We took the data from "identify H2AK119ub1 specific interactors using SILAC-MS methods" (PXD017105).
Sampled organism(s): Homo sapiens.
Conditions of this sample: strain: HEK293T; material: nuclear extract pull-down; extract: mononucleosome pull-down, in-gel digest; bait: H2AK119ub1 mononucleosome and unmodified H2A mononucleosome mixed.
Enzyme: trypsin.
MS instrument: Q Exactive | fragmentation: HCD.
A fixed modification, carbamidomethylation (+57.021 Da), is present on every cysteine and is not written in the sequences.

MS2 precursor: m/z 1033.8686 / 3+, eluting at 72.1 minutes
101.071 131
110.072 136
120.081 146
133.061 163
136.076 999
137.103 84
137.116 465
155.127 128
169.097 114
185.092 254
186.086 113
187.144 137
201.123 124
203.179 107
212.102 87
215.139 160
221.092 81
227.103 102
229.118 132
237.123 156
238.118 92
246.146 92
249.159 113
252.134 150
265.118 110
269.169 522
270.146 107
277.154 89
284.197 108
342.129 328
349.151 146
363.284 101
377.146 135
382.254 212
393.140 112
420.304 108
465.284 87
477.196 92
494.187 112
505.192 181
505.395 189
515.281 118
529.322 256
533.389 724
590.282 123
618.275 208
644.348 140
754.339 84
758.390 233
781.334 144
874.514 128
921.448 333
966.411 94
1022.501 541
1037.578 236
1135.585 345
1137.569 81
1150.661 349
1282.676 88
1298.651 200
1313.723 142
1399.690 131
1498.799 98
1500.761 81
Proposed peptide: K[Label:13C(6)15N(2)]LLGLPEDYLYGQTTTYLTYNDFINK[Label:13C(6)15N(2)] (prob. 99%)
Precursor mass error: +0.5 ppm
Intensity explained: 79%
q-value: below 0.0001
Organism: Homo sapiens
Measured neutral mass: 3098.584 Da
Fragment assignments: {"Q immonium": 101.071, "F immonium": 120.081, "Y immonium": 136.076, "y1-H2O+": 137.116, "y1+": 155.127, "internal GQ": 186.086, "internal LT-CO": 187.144, "internal LT": 215.139, "internal YG": 221.092, "internal PE": 227.103, "internal TY-CO": 237.123, "internal YL-CO": 249.159, "internal TY": 265.118, "y2+": 269.169, "internal YL": 277.154, "internal LLG": 284.197, "internal PED": 342.129, "internal YGQ": 349.151, "b3+": 363.284, "internal NDF": 377.146, "y3+": 382.254, "internal YND": 393.140, "b4+": 420.304, "internal TYND": 494.187, "internal PEDY": 505.192, "a5+": 505.395, "y4+": 529.322, "b5+": 533.389, "internal PEDYL": 618.275, "y5+": 644.348, "y6+": 758.390, "internal PEDYLY": 781.334, "b8+": 874.514, "y7+": 921.448, "y8+": 1022.501, "b9+": 1037.578, "y9+": 1135.585, "b10+": 1150.661, "y10+": 1298.651, "b11+": 1313.723, "y11+": 1399.690, "b13+": 1498.799}